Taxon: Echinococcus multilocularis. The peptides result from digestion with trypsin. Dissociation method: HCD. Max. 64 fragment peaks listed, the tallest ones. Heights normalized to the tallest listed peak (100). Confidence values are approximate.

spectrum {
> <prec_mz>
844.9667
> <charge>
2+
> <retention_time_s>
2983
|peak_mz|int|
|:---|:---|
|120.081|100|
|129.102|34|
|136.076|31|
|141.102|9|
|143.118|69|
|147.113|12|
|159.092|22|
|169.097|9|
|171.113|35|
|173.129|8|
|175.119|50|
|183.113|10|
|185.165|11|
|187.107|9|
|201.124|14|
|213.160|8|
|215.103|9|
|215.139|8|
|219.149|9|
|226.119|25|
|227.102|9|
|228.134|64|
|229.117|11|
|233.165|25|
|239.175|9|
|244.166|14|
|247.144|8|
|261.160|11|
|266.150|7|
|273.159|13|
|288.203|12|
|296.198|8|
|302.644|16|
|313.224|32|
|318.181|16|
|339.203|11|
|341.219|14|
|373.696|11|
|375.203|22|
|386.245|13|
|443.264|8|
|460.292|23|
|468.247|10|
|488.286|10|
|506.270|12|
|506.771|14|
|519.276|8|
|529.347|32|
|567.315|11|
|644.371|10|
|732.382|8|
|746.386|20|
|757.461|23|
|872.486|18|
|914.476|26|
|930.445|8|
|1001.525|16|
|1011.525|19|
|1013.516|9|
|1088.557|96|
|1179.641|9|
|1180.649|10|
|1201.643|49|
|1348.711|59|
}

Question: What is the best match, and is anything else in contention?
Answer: GLGIFISEDLDQILR, near certain

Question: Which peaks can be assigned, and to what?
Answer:
120.081	immonium F
143.118	a2
171.113	b2
173.129	int(IS-CO)
175.119	y1
183.113	int(IS-H2O)
201.124	int(IS)
228.134	b3
229.117	int(DL)
233.165	int(IF-CO)
261.160	int(IF)
288.203	y2
313.224	a4
318.181	int(GIF)
341.219	b4
460.292	a5
488.286	b5
529.347	y4
644.371	y5
757.461	y6
872.486	y7
1001.525	y8
1088.557	y9
1201.643	y10
1348.711	y11

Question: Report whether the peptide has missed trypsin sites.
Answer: The peptide contains none.

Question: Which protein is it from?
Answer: Tubulin tyrosine ligase protein 12 (EmuJ_000041800, A0A087VX34), residues 480 to 494.